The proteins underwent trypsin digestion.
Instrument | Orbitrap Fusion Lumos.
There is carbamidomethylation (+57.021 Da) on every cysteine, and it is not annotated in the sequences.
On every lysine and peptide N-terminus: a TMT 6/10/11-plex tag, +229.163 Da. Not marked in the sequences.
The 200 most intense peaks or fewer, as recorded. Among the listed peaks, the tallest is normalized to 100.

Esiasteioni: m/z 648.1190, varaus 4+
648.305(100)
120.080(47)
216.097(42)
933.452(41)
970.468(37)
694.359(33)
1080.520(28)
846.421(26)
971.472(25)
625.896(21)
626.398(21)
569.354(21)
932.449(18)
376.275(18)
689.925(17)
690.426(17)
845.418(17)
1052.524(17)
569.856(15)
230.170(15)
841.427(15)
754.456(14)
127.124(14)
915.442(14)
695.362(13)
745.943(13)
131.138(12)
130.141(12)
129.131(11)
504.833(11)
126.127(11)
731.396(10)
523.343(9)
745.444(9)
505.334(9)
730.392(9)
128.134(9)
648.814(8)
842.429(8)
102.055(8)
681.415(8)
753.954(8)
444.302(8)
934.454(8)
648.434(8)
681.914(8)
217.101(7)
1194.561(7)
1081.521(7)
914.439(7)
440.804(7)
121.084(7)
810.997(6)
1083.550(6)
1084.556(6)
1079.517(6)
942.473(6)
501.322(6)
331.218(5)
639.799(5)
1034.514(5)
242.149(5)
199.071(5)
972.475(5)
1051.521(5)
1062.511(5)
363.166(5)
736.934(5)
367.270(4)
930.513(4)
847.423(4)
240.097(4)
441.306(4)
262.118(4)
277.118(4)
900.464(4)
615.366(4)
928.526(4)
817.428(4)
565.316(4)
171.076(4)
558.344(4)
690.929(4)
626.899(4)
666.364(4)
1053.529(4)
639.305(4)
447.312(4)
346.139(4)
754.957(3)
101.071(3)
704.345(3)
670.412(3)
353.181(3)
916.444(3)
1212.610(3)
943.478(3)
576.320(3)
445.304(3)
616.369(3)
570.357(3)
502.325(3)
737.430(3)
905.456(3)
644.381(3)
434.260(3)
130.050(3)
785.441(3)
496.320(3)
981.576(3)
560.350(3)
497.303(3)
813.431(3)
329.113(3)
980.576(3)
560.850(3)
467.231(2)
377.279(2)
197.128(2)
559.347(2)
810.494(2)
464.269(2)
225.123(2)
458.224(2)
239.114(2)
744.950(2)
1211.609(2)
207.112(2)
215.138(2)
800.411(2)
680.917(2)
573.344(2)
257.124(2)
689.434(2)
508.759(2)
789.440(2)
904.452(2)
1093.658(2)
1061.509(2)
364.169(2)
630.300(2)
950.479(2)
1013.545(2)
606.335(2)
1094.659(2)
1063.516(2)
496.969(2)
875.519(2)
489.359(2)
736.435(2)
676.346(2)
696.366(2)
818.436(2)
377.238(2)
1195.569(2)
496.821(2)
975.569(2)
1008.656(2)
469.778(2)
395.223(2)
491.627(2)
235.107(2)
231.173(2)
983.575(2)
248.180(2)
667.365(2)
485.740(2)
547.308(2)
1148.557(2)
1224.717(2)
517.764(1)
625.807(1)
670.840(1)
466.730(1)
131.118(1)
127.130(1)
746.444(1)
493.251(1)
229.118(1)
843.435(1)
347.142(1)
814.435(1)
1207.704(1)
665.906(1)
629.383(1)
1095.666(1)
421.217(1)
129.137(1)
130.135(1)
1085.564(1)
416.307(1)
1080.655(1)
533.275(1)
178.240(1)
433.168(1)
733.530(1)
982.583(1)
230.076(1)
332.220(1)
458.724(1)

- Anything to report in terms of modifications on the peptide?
  Negative.

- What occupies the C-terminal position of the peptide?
  K, lysine.

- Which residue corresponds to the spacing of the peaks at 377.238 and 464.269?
  The spacing of 87.031 matches serine (S), whose residue mass is 87.032.

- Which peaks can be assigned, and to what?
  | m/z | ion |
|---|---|
| 120.080 | imm. F |
| 970.468 | b6 |
| 694.359 | b4 |
| 971.472 | b6 iso1 |
| 625.896 | y6++ |
| 626.398 | y6++ iso1 |
| 569.354 | y5++ |
| 376.275 | y1 |
| 689.925 | y7++ |
| 690.426 | y7++ iso1 |
| 569.856 | y5++ iso1 |
| 230.170 | cleaved tag |
| 841.427 | b5 |
| 754.456 | y8++ iso1 |
| 127.124 | tag reporter |
| 695.362 | b4 iso1 |
| 745.943 | y8-NH3++ iso1 |
| 131.138 | tag reporter |
| 130.141 | tag reporter |
| 129.131 | tag reporter |
| 504.833 | y4++ |
| 126.127 | tag reporter |
| 745.444 | y8-NH3++ |
| 505.334 | y4++ iso1 |
| 128.134 | tag reporter |
| 842.429 | b5 iso1 |
| 102.055 | imm. E |
| 681.415 | y7-NH3++ |
| 753.954 | y8++ |
| 681.914 | y7-NH3++ iso1 |
| 440.804 | y3++ |
| 121.084 | imm. F iso1 |
| 1083.550 | b7 |
| 1084.556 | b7 iso1 |
| 942.473 | a6 |
| 972.475 | b6 iso2 |
| 367.270 | y2++ |
| 441.306 | y3++ iso1 |
| 565.316 | b3 |
| 690.929 | y7++ iso2 |
| 626.899 | y6++ iso2 |
| 666.364 | a4 |
| 754.957 | y8++ iso2 |
| 101.071 | imm. Q |
| 943.478 | a6 iso1 |
| 570.357 | y5++ iso2 |
| 496.320 | y4-NH3++ |
| 560.350 | y5-H2O++ |
| 813.431 | a5 |
| 560.850 | y5-H2O++ iso1 |
| 377.279 | y1 iso1 |
| 810.494 | y9++ |
| 464.269 | b2 |
| 744.950 | y8-H2O++ |
| 1211.609 | b8 |
| 680.917 | y7-H2O++ |
| 676.346 | b4-H2O |
| 696.366 | b4 iso2 |
| 377.238 | b1 |
| 496.821 | y4-NH3++ iso1 |
| 1008.656 | y4 |
| 231.173 | cleaved tag iso1 |
| 667.365 | a4 iso1 |
| 547.308 | b3-H2O |
| 127.130 | tag reporter |
| 746.444 | y8-NH3++ iso2 |
| 843.435 | b5 iso2 |
| 814.435 | a5 iso1 |
| 129.137 | tag reporter |
| 130.135 | tag reporter |
| 1085.564 | b7 iso2 |
| 733.530 | y2 |

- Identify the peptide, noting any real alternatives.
  FSTEFELQQLEQFKK
Certainty: 0.99

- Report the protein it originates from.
  Aminopeptidase N (ANPEP, P79171), residues 910 to 924.

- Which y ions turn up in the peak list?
  y1, y2, y3, y4, y5, y6, y7, y8 and y9.